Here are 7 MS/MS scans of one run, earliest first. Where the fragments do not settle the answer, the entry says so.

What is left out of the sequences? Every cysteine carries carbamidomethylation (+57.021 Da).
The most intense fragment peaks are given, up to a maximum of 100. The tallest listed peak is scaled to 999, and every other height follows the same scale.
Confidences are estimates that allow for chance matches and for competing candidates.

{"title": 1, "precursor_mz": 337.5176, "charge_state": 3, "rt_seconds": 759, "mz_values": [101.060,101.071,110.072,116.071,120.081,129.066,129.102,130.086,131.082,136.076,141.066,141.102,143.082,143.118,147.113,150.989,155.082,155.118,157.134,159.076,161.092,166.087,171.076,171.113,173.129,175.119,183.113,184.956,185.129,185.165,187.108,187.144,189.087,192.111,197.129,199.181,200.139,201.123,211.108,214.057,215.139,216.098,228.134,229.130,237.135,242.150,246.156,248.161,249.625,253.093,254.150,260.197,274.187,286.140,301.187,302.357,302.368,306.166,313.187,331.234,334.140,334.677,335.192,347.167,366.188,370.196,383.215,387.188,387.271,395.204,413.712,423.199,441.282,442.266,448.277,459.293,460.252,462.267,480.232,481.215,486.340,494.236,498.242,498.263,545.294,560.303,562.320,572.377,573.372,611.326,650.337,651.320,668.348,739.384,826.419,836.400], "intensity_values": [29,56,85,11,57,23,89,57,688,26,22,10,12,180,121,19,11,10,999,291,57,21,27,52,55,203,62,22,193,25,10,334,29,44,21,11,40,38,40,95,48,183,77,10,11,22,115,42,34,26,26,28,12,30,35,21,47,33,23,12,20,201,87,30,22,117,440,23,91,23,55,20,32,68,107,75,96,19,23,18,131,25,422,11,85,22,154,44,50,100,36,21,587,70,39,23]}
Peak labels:
ion	m/z
y1 +R	175.119
y2 +A	246.156
y3 +H	383.215
y3++	192.111
y4 +D	498.242
y4++	249.625
y5 +L	611.326
y5++	306.166
y6 +G	668.348
y6++	334.677
y7 +A	739.384
y7++	370.196
y8 +S	826.419
y8++	413.712
b2 +AL	185.129
y2-NH3	229.130
y3-NH3	366.188
y4-H2O	480.232
y4-NH3	481.215
y6-H2O	650.337
y6-NH3	651.320
b3-H2O	254.150
a2	157.134
internal AG-CO	101.071
internal AG	129.066
internal SA-CO	131.082
internal SA-H2O	141.066
internal GL-CO	143.118
internal SA	159.076
internal GL	171.113
internal LS-CO	173.129
internal LS-H2O	183.113
internal LS	201.123
internal SAG	216.098
internal AGL	242.150
internal DH	253.093
internal GLD	286.140
internal GLDH	423.199
imm H	110.072
Top hit: ALSAGLDHAR, weak, 50% or AISAGLDHAR, weak, 50%

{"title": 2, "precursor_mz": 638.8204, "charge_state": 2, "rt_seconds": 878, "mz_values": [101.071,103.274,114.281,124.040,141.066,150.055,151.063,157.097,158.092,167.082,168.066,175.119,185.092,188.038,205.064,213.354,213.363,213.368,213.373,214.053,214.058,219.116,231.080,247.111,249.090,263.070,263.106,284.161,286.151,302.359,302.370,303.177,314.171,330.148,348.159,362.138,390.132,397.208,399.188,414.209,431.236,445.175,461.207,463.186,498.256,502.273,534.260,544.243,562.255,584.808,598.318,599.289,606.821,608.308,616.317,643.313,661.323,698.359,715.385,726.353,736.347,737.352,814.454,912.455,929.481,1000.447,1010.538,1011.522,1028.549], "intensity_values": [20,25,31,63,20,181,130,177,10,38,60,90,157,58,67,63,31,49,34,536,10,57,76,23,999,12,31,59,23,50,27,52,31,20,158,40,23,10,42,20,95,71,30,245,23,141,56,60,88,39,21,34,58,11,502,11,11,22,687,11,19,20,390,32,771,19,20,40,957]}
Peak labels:
ion	m/z
y1 +R	175.119
y2 +Q	303.177
y3 +Q	431.236
y4 +A	502.273
y5 +N	616.317
y6 +V	715.385
y7 +V	814.454
y8 +D	929.481
y9 +V	1028.549
b2 +TM[Oxidation]	249.090
b3 +V	348.159
b4 +D	463.186
b5 +V	562.255
b6 +V	661.323
y1-NH3	158.092
y2-NH3	286.151
y3-NH3	414.209
y5-NH3	599.289
y6-NH3	698.359
y8-NH3	912.455
y9-H2O	1010.538
y9-NH3	1011.522
b2-CH4SO	185.092
b2-H2O	231.080
b3-CH4SO	284.161
b3-H2O	330.148
b4-CH4SO	399.188
b4-H2O	445.175
b5-CH4SO	498.256
b5-H2O	544.243
b6-H2O	643.313
a5	534.260
precursor-CH4SO++	606.821
internal M[Oxidation]V-CO	219.116
internal M[Oxidation]V	247.111
internal VDV	314.171
internal M[Oxidation]VD	362.138
internal M[Oxidation]VDV	461.207
imm Q	101.071
Top hit: TM[Oxidation]VDVVNAQQR, very strong, 99%
PTMs: oxidation on M2 | Calculated monoisotopic mass: 1275.6241 Da

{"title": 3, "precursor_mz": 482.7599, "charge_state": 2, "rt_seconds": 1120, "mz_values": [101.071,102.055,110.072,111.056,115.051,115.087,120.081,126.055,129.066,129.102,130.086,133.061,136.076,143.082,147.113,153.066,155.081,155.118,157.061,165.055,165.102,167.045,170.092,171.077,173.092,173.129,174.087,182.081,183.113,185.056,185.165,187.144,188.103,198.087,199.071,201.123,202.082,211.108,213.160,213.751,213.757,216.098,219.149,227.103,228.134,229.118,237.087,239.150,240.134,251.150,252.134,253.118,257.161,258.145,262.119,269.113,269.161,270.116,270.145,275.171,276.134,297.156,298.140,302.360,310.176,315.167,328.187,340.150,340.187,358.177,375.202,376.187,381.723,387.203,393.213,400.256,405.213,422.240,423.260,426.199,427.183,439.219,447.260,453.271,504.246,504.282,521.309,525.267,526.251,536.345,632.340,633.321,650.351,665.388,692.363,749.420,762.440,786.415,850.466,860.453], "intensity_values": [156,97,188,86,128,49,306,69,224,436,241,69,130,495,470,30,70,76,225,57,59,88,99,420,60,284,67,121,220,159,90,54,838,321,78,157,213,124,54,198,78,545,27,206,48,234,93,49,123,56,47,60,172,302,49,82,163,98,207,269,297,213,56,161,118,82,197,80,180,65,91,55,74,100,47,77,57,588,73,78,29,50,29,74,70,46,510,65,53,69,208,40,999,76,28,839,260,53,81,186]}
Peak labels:
ion	m/z
y1 +K	147.113
y2 +Q	275.171
y3 +F	422.240
y4 +V	521.309
y5 +E	650.351
y6 +V	749.420
y7 +T	850.466
b2 +NT	216.098
b3 +V	315.167
y1-H2O	129.102
y1-NH3	130.086
y2-H2O	257.161
y2-NH3	258.145
y3-NH3	405.213
y4-NH3	504.282
y5-H2O	632.340
y5-NH3	633.321
b2-H2O	198.087
b2-NH3	199.071
b3-H2O	297.156
b3-NH3	298.140
b4-H2O	426.199
b4-NH3	427.183
b5-H2O	525.267
b5-NH3	526.251
a2	188.103
internal TV-CO	173.129
internal TV-H2O	183.113
internal TV	201.123
internal VE-H2O	211.108
internal VE	229.118
internal FQ	276.134
internal VEV-H2O	310.176
internal VEV	328.187
internal EVF-H2O	358.177
internal VFQ	375.202
internal EVF	376.187
internal EVFQ	504.246
imm Q	101.071
imm E	102.055
imm F	120.081
Top hit: NTVEVFQK, very strong, 99%
PTMs: none | Calculated monoisotopic mass: 963.5025 Da

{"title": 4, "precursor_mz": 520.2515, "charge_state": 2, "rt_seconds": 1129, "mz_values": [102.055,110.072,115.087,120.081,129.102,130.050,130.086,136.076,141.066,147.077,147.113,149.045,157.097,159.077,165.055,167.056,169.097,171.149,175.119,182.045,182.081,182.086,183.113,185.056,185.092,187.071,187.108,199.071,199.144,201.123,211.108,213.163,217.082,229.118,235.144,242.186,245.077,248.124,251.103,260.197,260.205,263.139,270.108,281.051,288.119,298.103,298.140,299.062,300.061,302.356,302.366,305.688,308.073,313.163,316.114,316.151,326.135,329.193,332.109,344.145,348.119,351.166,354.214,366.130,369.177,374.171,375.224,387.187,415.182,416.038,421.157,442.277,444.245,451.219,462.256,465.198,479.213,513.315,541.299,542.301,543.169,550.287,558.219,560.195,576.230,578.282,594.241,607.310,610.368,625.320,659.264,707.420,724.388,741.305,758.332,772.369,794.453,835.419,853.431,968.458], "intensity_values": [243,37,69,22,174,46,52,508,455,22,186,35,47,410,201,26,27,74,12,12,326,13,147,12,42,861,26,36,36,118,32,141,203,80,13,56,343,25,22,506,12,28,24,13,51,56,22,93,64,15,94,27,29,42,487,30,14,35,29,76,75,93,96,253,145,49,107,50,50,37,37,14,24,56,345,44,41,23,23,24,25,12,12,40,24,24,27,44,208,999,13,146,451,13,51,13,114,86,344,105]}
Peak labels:
ion	m/z
y1 +K	147.113
y2 +L	260.197
y3 +D	375.224
y4 +S	462.256
y5 +Y	625.320
y5++	313.163
y6 +V	724.388
y7 +E	853.431
y8 +D	968.458
b2 +AD	187.071
b3 +E	316.114
b4 +V	415.182
y1-H2O	129.102
y1-NH3	130.086
y2-H2O	242.186
y4-H2O	444.245
y5-H2O	607.310
y7-H2O	835.419
b3-H2O	298.103
a2	159.077
a3	288.119
a4	387.187
internal EV-CO	201.123
internal EV-H2O	211.108
internal DE-CO	217.082
internal EV	229.118
internal VY-CO	235.144
internal DE	245.077
internal YS	251.103
internal VY	263.139
internal SDL-H2O	298.140
internal SDL	316.151
internal DEV-H2O	326.135
internal DEV	344.145
internal YSD-H2O	348.119
internal YSD	366.130
internal VYSD	465.198
internal EVYS	479.213
imm E	102.055
imm Y	136.076
Top hit: ADEVYSDLK, very strong, 99%
PTMs: none | Calculated monoisotopic mass: 1038.4870 Da

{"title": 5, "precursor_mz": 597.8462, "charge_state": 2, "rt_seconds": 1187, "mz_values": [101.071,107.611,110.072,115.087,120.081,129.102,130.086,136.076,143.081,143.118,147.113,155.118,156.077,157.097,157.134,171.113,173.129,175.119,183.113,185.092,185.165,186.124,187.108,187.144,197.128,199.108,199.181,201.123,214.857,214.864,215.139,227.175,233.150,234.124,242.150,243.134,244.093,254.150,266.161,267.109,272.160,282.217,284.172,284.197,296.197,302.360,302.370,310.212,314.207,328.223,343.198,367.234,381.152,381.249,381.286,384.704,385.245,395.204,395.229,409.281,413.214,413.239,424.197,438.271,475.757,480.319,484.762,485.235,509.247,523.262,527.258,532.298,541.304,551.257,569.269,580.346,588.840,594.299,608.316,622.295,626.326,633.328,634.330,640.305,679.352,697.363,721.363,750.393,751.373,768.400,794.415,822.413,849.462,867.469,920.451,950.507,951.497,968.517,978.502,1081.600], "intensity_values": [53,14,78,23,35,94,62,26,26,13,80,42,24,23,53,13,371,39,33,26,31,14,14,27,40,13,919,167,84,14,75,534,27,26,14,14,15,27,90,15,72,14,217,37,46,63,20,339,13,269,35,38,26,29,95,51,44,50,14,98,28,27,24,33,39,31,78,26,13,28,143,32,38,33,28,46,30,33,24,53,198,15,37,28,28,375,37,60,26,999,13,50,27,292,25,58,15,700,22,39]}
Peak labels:
ion	m/z
y1 +K	147.113
y2 +H	284.172
y3 +E	413.214
y4 +N	527.258
y5 +V	626.326
y6 +A	697.363
y7 +A	768.400
y7++	384.704
y8 +V	867.469
y9 +T	968.517
y9++	484.762
y10 +L	1081.600
y10++	541.304
b2 +LL	227.175
b3 +T	328.223
y1-H2O	129.102
y1-NH3	130.086
y2-H2O	266.161
y3-H2O	395.204
y4-H2O	509.247
y5-H2O	608.316
y6-H2O	679.352
y7-H2O	750.393
y7-NH3	751.373
y8-H2O	849.462
y9-H2O	950.507
y9-NH3	951.497
y9-H2O++	475.757
y10-H2O++	532.298
b3-H2O	310.212
b4-H2O	409.281
b5-H2O	480.319
a2	199.181
precursor-H2O++	588.840
internal AA-CO	115.087
internal AA	143.081
internal VA-CO	143.118
internal VA	171.113
internal TV-CO	173.129
internal TV-H2O	183.113
internal LT-CO	187.144
internal LT-H2O	197.128
internal TV	201.123
internal LT	215.139
internal VAA	242.150
internal NE	244.093
internal TVA-H2O	254.150
internal EH	267.109
internal TVA	272.160
internal LTV-H2O	296.197
internal LTV	314.207
internal TVAA	343.198
internal NEH	381.152
internal LTVA	385.245
imm H	110.072
Top hit: LLTVAAVNEHK, very strong, 99%
PTMs: none | Calculated monoisotopic mass: 1193.6768 Da

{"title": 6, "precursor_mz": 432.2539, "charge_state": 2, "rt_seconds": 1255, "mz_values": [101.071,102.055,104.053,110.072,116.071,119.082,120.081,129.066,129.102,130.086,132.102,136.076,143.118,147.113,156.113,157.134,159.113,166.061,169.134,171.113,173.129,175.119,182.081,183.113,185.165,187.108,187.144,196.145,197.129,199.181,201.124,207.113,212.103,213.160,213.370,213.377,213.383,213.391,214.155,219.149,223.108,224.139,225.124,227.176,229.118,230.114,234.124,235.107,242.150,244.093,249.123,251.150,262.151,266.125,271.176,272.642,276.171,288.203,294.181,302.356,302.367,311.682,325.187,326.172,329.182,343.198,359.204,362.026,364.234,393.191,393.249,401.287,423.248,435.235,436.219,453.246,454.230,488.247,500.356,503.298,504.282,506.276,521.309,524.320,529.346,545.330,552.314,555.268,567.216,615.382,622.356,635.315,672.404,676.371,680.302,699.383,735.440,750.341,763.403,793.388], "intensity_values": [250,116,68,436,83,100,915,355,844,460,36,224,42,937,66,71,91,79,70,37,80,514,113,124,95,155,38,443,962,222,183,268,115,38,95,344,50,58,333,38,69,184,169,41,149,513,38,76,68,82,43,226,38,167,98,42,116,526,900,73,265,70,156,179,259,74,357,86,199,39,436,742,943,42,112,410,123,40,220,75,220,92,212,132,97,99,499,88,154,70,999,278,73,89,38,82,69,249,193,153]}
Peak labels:
ion	m/z
y1 +K	147.113
y2 +F	294.181
y3 +V	393.249
y4 +Q	521.309
y5 +T	622.356
y5++	311.682
y6 +I	735.440
b2 +QI	242.150
b3 +T	343.198
y1-H2O	129.102
y1-NH3	130.086
y2-H2O	276.171
y4-H2O	503.298
y4-NH3	504.282
b2-H2O	224.139
b2-NH3	225.124
b3-H2O	325.187
b3-NH3	326.172
b4-H2O	453.246
b4-NH3	454.230
b5-H2O	552.314
b6-H2O	699.383
a1	101.071
a2	214.155
precursor-H2O++	423.248
internal TQV	329.182
imm F	120.081
Top hit: QITQVFK, very strong, 99%
PTMs: none | Calculated monoisotopic mass: 862.4913 Da

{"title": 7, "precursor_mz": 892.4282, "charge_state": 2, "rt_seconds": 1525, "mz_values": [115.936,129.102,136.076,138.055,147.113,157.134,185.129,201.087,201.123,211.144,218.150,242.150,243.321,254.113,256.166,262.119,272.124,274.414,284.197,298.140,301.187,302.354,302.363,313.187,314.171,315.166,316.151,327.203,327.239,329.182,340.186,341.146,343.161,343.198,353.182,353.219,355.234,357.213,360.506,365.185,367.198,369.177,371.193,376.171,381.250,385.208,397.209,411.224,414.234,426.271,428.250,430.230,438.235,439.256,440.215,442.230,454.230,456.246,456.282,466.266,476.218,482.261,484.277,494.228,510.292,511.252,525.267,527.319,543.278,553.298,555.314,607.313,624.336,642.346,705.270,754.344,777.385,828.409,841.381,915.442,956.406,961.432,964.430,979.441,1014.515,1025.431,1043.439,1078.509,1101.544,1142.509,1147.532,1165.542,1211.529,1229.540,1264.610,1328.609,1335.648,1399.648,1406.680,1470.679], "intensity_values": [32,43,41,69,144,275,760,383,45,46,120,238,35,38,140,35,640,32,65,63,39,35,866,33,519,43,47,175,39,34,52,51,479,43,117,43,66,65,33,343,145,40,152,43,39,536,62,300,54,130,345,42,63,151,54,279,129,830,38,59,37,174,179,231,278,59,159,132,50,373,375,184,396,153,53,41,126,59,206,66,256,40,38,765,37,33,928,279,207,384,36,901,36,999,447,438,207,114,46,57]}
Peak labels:
ion	m/z
y1 +K	147.113
y2 +A	218.150
y3 +M[Oxidation]	365.185
y4 +E	494.228
y5 +L	607.313
y6 +M[Oxidation]	754.344
y7 +S	841.381
y8 +D	956.406
y9 +S	1043.439
y10 +V	1142.509
y11 +S	1229.540
y12 +V	1328.609
y13 +A	1399.648
y14 +A	1470.679
b2 +LA	185.129
b3 +E	314.171
b4 +A	385.208
b5 +A	456.246
b6 +V	555.314
b7 +S	642.346
y1-H2O	129.102
y2-NH3	201.123
y3-CH4SO	301.187
y4-CH4SO	430.230
y4-H2O	476.218
y7-CH4SO	777.385
y9-CH4SO	979.441
y9-H2O	1025.431
y10-CH4SO	1078.509
y11-CH4SO	1165.542
y11-H2O	1211.529
y12-CH4SO	1264.610
y13-CH4SO	1335.648
y14-CH4SO	1406.680
b4-H2O	367.198
b5-H2O	438.235
b7-H2O	624.336
a2	157.134
a4	357.213
a5	428.250
a6	527.319
internal AE	201.087
internal AAV	242.150
internal AEA-H2O	254.113
internal AEA	272.124
internal AAVS	329.182
internal AEAA	343.161
internal EAAV	371.193
Top hit: LAEAAVSVSDSM[Oxidation]LEM[Oxidation]AK, very strong, 99%
PTMs: oxidation on M12 and oxidation on M15 | Calculated monoisotopic mass: 1782.8380 Da

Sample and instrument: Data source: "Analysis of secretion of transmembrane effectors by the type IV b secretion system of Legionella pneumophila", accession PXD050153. Material from Legionella pneumophila was analysed. Proteolysis: trypsin. Peptides were fragmented with HCD and the spectra were recorded on Q Exactive.